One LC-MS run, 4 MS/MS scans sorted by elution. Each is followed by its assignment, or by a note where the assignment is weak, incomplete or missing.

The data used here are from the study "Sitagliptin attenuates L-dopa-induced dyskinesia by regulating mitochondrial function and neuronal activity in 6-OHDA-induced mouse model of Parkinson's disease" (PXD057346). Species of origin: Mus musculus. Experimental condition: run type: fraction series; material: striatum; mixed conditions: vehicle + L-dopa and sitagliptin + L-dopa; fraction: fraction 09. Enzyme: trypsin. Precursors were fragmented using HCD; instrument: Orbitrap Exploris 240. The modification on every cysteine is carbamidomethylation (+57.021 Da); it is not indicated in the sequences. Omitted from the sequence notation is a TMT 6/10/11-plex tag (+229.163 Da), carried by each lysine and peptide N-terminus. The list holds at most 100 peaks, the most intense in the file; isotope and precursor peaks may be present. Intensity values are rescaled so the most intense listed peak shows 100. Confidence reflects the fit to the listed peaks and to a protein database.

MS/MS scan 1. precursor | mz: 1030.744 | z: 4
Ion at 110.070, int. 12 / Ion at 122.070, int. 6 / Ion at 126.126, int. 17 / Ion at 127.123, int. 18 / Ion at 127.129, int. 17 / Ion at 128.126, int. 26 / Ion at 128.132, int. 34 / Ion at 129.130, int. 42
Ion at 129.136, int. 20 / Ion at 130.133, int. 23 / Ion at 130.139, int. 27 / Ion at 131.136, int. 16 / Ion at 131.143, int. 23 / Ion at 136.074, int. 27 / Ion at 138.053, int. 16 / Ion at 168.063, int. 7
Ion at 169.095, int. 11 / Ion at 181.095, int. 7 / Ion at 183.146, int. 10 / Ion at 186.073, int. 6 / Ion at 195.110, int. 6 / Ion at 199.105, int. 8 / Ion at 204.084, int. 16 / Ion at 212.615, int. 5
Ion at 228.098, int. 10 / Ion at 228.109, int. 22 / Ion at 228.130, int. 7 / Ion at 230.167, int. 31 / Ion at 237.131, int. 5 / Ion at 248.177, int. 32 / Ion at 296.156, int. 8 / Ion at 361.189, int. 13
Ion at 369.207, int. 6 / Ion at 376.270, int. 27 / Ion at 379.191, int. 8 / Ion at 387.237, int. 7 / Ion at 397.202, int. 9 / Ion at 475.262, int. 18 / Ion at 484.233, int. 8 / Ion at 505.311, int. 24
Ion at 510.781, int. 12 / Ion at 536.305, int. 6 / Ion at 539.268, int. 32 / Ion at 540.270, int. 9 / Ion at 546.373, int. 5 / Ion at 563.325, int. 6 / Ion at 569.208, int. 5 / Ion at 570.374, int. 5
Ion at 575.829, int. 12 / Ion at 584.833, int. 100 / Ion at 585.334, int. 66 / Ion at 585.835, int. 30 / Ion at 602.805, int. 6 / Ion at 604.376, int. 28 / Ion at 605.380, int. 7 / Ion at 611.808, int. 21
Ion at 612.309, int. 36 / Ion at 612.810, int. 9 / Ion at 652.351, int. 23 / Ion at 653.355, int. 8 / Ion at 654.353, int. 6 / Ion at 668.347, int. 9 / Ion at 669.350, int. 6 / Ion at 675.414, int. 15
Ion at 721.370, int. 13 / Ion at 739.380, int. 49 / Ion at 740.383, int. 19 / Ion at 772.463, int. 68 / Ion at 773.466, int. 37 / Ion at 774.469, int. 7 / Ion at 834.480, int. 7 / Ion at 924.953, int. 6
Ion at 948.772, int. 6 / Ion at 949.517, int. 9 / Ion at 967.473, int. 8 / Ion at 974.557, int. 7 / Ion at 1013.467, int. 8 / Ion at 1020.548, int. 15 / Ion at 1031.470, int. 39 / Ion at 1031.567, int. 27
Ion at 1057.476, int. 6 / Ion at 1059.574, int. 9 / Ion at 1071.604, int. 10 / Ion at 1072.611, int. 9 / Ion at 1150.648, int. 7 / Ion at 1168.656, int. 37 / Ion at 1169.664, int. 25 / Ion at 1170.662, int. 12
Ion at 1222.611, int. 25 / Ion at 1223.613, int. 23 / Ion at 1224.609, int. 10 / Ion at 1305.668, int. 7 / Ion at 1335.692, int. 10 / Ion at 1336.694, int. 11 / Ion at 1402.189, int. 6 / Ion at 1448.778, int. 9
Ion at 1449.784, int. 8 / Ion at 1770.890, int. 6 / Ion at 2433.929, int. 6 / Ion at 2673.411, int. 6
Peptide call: GHDLSPLASDILTNTSGSM[Oxidation]DEGDDYLPPTTPAVEK as its M+2 isotope [0.50] or GHDLSPLASDILTN[Deamidated]TSGSM[Oxidation]DEGDDYLPPTTPAVEK as its M+1 isotope [0.45]
The 1 Da shift has two readings: isotope or deamidation.
What each peak is under the best match: 110.070 -> immonium H, 126.126 -> reporter ion, 127.123 -> reporter ion, 127.129 -> reporter ion, 128.126 -> reporter ion, 128.132 -> reporter ion, 129.130 -> reporter ion, 129.136 -> reporter ion, 130.133 -> reporter ion, 130.139 -> reporter ion, 131.136 -> reporter ion, 131.143 -> reporter ion, 136.074 -> immonium Y, 169.095 -> internal-PA, 181.095 -> internal-PT-H2O, 195.110 -> internal-PP, 199.105 -> internal-PT, 230.167 -> intact tag, 296.156 -> internal-PPT, 361.189 -> b5-H2O++, 369.207 -> internal-SPLA, 376.270 -> y1+, 397.202 -> internal-PPTT, 475.262 -> b7++, 484.233 -> internal-PLASD, 505.311 -> y2+, 510.781 -> b8++, 536.305 -> y8++, 539.268 -> b3+, 540.270 -> b3+ iso1, 575.829 -> y9-H2O++, 584.833 -> y9++, 585.334 -> y9++ iso1, 585.835 -> y9++ iso2, 602.805 -> b10-H2O++, 604.376 -> y3+, 605.380 -> y3+ iso1, 611.808 -> b10++, 612.309 -> b10++ iso1, 612.810 -> b10++ iso2, 652.351 -> b4+, 653.355 -> b4+ iso1, 654.353 -> b4+ iso2, 668.347 -> b11++, 675.414 -> y4+, 721.370 -> b5-H2O+, 739.380 -> b5+, 740.383 -> b5+ iso1, 772.463 -> y5+, 773.466 -> y5+ iso1, 774.469 -> y5+ iso2, 949.517 -> b7+, 974.557 -> y7+, 1020.548 -> b8+, 1071.604 -> y8+, 1072.611 -> y8+ iso1, 1150.648 -> y9-H2O+, 1168.656 -> y9+, 1169.664 -> y9+ iso1, 1170.662 -> y9+ iso2, 1222.611 -> b10+, 1223.613 -> b10+ iso1, 1224.609 -> b10+ iso2, 1335.692 -> b11+, 1336.694 -> b11+ iso1, 1448.778 -> b12+, 1449.784 -> b12+ iso1

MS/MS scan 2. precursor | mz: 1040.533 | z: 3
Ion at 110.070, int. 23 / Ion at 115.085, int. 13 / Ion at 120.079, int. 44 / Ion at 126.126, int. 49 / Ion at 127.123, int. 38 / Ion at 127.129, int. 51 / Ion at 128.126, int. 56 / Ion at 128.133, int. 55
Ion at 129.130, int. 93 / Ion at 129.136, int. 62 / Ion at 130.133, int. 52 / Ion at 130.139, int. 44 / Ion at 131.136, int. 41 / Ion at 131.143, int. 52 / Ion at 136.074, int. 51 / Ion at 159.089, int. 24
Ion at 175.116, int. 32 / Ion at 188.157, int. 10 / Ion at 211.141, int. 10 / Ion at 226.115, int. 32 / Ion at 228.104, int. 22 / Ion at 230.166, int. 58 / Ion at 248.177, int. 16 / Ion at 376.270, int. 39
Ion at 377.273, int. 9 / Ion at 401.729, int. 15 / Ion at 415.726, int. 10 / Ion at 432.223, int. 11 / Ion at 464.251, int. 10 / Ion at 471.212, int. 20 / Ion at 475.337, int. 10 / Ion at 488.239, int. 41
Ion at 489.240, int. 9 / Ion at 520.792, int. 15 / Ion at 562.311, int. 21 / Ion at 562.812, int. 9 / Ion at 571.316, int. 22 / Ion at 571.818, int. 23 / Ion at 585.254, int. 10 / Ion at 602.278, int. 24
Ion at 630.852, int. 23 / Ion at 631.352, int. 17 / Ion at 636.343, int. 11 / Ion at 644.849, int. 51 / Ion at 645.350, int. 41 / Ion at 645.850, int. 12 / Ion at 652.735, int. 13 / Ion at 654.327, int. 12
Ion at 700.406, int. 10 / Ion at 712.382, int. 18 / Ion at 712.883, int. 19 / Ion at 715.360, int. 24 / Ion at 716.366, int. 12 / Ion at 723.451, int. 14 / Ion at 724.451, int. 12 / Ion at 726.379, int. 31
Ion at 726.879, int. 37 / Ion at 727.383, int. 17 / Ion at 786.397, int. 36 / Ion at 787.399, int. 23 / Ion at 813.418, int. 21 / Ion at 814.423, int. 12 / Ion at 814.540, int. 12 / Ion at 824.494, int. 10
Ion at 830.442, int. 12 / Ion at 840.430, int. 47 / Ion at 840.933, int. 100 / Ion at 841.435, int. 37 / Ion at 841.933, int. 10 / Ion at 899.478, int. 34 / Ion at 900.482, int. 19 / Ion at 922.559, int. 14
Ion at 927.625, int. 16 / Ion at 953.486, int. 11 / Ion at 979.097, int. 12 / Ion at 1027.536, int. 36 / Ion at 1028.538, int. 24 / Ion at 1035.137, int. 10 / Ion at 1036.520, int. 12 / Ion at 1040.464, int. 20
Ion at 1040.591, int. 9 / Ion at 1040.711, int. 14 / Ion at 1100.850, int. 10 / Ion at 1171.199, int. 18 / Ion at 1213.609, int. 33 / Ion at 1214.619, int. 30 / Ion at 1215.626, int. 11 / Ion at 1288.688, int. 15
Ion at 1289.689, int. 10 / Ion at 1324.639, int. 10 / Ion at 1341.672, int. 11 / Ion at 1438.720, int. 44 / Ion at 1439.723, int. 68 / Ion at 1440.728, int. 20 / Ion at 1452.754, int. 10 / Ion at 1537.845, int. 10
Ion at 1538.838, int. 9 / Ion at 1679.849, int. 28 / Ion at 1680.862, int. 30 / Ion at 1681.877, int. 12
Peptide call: SDRIEPLTFYLDPQWQLALNPSER as its M+2 isotope [0.99]
What each peak is: 120.079 -> immonium F, 126.126 -> reporter ion, 127.123 -> reporter ion, 127.129 -> reporter ion, 128.126 -> reporter ion, 128.133 -> reporter ion, 129.130 -> reporter ion, 129.136 -> reporter ion, 130.133 -> reporter ion, 130.139 -> reporter ion, 131.136 -> reporter ion, 131.143 -> reporter ion, 136.074 -> immonium Y, 159.089 -> immonium W, 175.116 -> y1+, 211.141 -> internal-PL, 226.115 -> internal-PQ, 230.166 -> intact tag, 415.726 -> b5++, 432.223 -> b2+, 464.251 -> b6++, 471.212 -> y4-NH3+, 488.239 -> y4+, 489.240 -> y4+ iso1, 520.792 -> b7++, 562.311 -> b8-H2O++, 562.812 -> b8-H2O++ iso1, 571.316 -> b8++, 571.818 -> b8++ iso1, 585.254 -> y5-NH3+, 602.278 -> y5+, 644.849 -> b9++, 645.350 -> b9++ iso1, 645.850 -> b9++ iso2, 715.360 -> y6+, 716.366 -> y6+ iso1, 726.379 -> b10++, 726.879 -> b10++ iso1, 727.383 -> b10++ iso2, 786.397 -> y7+, 787.399 -> y7+ iso1, 813.418 -> b5-NH3+, 814.423 -> b5-NH3+ iso1, 830.442 -> b5+, 840.430 -> b12++, 840.933 -> b12++ iso1, 841.435 -> b12++ iso2, 841.933 -> b12++ iso3, 899.478 -> y8+, 900.482 -> y8+ iso1, 1027.536 -> y9+, 1028.538 -> y9+ iso1, 1213.609 -> y10+, 1214.619 -> y10+ iso1, 1215.626 -> y10+ iso2, 1288.688 -> b9+, 1289.689 -> b9+ iso1, 1324.639 -> y11-NH3+, 1341.672 -> y11+, 1438.720 -> y12+, 1439.723 -> y12+ iso1, 1440.728 -> y12+ iso2, 1679.849 -> b12+, 1680.862 -> b12+ iso1, 1681.877 -> b12+ iso2

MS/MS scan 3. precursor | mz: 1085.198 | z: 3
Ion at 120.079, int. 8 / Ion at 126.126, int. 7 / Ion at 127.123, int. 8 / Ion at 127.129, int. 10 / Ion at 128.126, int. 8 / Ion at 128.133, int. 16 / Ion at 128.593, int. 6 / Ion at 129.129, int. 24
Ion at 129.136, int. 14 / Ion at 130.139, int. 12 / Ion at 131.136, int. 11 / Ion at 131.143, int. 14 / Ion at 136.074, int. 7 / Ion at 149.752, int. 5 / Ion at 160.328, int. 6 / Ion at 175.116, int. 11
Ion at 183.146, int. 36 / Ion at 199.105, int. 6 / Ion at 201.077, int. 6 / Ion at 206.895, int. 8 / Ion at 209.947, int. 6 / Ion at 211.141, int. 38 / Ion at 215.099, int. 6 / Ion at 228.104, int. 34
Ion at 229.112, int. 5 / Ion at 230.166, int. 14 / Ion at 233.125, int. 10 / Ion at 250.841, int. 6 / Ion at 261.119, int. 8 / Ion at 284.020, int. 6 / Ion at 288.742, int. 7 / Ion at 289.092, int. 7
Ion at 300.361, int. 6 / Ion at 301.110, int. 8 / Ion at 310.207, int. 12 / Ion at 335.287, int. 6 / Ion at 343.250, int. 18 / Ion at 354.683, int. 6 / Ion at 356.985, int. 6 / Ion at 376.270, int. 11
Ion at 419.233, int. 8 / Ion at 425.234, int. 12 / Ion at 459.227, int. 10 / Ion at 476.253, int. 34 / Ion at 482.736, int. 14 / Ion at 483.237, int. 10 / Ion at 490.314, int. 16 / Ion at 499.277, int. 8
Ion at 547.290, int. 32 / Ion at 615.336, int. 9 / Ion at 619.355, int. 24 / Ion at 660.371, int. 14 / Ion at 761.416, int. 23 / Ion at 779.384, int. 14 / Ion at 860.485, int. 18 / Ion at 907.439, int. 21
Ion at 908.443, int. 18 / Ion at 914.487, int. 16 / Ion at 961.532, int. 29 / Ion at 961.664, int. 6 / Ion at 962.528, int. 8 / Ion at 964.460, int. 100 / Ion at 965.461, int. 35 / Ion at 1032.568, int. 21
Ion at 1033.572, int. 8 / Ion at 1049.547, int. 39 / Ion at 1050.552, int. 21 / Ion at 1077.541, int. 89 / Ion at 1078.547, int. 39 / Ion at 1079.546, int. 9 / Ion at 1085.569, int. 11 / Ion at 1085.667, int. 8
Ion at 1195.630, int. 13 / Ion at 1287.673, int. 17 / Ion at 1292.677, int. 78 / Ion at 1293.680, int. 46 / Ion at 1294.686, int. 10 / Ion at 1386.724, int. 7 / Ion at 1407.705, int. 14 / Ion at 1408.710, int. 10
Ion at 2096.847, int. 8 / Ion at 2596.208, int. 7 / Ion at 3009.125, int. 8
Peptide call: IFECQGLPIVN[Deamidated]GQCDPYATVTLAGPFR [0.80]
What each peak is: 120.079 -> immonium F, 126.126 -> reporter ion, 127.123 -> reporter ion, 127.129 -> reporter ion, 128.126 -> reporter ion, 128.133 -> reporter ion, 129.129 -> reporter ion, 129.136 -> reporter ion, 130.139 -> reporter ion, 131.136 -> reporter ion, 131.143 -> reporter ion, 136.074 -> immonium Y, 175.116 -> y1+, 183.146 -> internal-LP-CO, 211.141 -> internal-LP, 215.099 -> internal-VN[Deamidated], 230.166 -> intact tag, 233.125 -> internal-PY-CO, 261.119 -> internal-PY, 289.092 -> internal-CQ, 301.110 -> internal-N[Deamidated]GQ, 310.207 -> internal-PIV, 343.250 -> b1+, 419.233 -> y3+, 425.234 -> internal-PIVN[Deamidated], 459.227 -> y4-NH3+, 476.253 -> y4+, 490.314 -> b2+, 547.290 -> y5+, 619.355 -> b3+, 660.371 -> y6+, 761.416 -> y7+, 779.384 -> b4+, 860.485 -> y8+, 907.439 -> b5+, 908.443 -> b5+ iso1, 961.532 -> y9+, 962.528 -> y9+ iso1, 964.460 -> b6+, 965.461 -> b6+ iso1, 1032.568 -> y10+, 1033.572 -> y10+ iso1, 1049.547 -> a7+, 1050.552 -> a7+ iso1, 1077.541 -> b7+, 1078.547 -> b7+ iso1, 1079.546 -> b7+ iso2, 1195.630 -> y11+, 1287.673 -> b9+, 1292.677 -> y12+, 1293.680 -> y12+ iso1, 1294.686 -> y12+ iso2, 1407.705 -> y13+, 1408.710 -> y13+ iso1

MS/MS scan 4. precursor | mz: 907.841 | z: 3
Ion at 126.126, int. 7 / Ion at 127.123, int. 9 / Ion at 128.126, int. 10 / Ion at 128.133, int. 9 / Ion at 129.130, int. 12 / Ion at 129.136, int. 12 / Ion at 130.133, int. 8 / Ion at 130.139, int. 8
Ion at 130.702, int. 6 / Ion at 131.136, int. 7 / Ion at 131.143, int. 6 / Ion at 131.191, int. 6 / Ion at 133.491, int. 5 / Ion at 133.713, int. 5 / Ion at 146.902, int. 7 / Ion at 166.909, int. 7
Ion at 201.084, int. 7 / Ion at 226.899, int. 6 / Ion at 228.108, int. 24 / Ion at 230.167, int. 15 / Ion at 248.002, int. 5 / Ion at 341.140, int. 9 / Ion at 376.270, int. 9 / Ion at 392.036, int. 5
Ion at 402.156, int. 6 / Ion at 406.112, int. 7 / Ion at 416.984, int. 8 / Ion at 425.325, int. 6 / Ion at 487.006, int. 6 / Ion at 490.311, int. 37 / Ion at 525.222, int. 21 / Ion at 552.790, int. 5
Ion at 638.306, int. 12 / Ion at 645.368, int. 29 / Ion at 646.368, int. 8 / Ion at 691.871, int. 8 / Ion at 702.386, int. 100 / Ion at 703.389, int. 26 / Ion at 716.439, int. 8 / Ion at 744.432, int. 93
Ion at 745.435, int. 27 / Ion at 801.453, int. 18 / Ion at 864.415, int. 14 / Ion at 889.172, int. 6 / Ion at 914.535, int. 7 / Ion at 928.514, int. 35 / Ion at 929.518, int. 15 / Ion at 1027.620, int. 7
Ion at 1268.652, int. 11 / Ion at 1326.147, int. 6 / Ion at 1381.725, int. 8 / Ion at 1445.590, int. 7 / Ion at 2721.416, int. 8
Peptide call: TSVQVPSPAN[Deamidated]GIIEALLVPDGGK [0.90]
What each peak is: 126.126 -> reporter ion, 127.123 -> reporter ion, 128.126 -> reporter ion, 128.133 -> reporter ion, 129.130 -> reporter ion, 129.136 -> reporter ion, 130.133 -> reporter ion, 130.139 -> reporter ion, 131.136 -> reporter ion, 131.143 -> reporter ion, 201.084 -> internal-EA, 230.167 -> intact tag, 341.140 -> internal-PAN[Deamidated]G, 376.270 -> y1+, 490.311 -> y3+, 525.222 -> internal-PSPAN[Deamidated]G, 645.368 -> b4+, 646.368 -> b4+ iso1, 702.386 -> y5+, 703.389 -> y5+ iso1, 716.439 -> a5+, 744.432 -> b5+, 745.435 -> b5+ iso1, 801.453 -> y6+, 914.535 -> y7+, 928.514 -> b7+, 929.518 -> b7+ iso1, 1027.620 -> y8+, 1268.652 -> b11+, 1381.725 -> b12+